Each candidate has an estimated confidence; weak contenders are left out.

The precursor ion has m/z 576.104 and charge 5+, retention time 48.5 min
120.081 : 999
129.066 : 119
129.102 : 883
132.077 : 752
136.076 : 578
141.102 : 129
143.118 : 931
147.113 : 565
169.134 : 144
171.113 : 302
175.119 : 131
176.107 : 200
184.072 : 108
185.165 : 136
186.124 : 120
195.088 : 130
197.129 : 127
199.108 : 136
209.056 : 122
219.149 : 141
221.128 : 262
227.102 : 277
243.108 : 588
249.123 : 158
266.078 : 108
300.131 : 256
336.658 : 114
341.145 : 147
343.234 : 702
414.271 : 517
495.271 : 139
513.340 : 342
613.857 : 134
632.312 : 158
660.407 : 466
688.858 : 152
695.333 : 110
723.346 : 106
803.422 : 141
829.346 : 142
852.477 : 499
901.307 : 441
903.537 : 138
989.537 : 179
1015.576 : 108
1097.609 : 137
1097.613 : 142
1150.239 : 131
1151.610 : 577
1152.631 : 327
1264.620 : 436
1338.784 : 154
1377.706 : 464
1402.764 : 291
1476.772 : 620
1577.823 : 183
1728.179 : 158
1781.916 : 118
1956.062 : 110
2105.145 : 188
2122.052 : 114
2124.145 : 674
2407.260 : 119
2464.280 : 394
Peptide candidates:
* NQGLGGPEPAKDTGTDLKGHGSVFVAPVK (prob. 99%)
Modified residues: none; Theoretical neutral mass: 2875.4828 Da; Source protein: Microtubule-associated protein 6 (Map6, Q63560); Position in protein: 813-841; Measured neutral mass: 2875.484 Da; Order not fixed by the main ion series: N1-Q2, G6-E8, P9-A10, K11-D16, L17-K18, G19-H20, G21-V23, P27-V28
Interpreted peaks:
* 147.113 = y1
* 343.234 = y3
* 414.271 = y4
* 513.340 = y5
* 660.407 = y6
* 903.537 = y9
* 1097.609 = y11
* 1338.784 = y13
* 1956.062 = y19
* 2124.145 = y21
* 2407.260 = y24
* 2464.280 = y25
* 243.108 = b2
* 300.131 = b3
* 129.102 = y1-H2O
* 341.145 = internal GGPE
* 120.081 = F immonium
Probable second peptide in the scan: VQGHDYEAGGSVIHPLNLHMK/4 at m/z 576.29, with b7 829.346, y7 852.477, y8 989.537, y13 1402.764

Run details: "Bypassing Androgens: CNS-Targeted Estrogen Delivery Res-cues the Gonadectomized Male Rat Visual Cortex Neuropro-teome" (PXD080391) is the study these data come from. This one is from Rattus norvegicus. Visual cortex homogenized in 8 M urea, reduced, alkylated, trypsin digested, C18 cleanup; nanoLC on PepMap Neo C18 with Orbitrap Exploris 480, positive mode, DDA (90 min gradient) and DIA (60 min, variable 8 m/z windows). Experimental condition: strain: Brown Norway; material: visual cortex; treatment: orchiectomy. The peptides come from proteins digested with trypsin. Mass spectrometer: Orbitrap Exploris 480.